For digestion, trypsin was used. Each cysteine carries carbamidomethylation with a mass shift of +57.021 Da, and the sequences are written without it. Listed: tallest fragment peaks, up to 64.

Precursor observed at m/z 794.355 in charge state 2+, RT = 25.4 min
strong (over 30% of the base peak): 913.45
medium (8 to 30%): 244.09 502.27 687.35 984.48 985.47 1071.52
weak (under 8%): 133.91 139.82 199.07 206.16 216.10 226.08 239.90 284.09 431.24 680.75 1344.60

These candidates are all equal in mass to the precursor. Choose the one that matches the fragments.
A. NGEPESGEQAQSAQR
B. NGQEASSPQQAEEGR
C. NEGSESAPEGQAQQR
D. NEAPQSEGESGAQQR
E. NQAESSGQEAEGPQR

C, sequence NEGSESAPEGQAQQR. For the b and y ions, the match counts are 0 for A, 0 for B, 8 for C, 4 for D and 0 for E.

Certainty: 99%
Fragment annotation:
216.10 a2
226.08 b2-H2O
244.09 b2
284.09 b3-NH3
431.24 y3
502.27 y4
687.35 y6
913.45 y8
984.48 y9
1071.52 y10
1344.60 y13